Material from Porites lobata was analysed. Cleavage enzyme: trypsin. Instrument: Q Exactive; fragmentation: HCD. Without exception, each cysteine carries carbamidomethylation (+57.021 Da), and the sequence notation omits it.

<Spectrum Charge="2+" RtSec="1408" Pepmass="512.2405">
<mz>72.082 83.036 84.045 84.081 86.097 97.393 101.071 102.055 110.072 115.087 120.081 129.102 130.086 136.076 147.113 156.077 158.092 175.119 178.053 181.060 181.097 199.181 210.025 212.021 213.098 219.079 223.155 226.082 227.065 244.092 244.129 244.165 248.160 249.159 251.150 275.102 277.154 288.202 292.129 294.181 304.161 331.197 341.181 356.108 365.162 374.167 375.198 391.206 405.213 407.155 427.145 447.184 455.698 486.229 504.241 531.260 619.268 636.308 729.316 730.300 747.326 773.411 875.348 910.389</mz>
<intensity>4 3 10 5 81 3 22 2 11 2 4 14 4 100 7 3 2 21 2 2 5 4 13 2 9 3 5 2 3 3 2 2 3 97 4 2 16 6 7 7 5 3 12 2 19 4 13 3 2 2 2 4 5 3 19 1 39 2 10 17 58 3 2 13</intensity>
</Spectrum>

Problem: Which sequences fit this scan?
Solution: LYQDEAER (confidence 99%)

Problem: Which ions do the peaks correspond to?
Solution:
136.08,Y immonium
249.16,a2
86.10,L/I immonium
747.33,y6
619.27,y5
101.07,Q immonium
175.12,y1
365.16,y6-H2O^2+
504.24,y4
730.30,y6-NH3
277.15,b2
375.20,y3
910.39,y7
729.32,y6-H2O
84.05,E-H2O immonium
292.13,int(YQ)
455.70,y7^2+
304.16,y2
374.17,y6^2+
447.18,y7-NH3^2+
486.23,y4-H2O
244.09,int(QD)
102.06,E immonium
158.09,y1-NH3
405.21,b3
407.16,int(YQD)

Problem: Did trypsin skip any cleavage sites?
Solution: It has none.

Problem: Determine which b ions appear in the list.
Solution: b2 and b3.

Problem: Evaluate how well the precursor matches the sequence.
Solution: The deviation from the calculated m/z of 512.2407 is -0.4 ppm.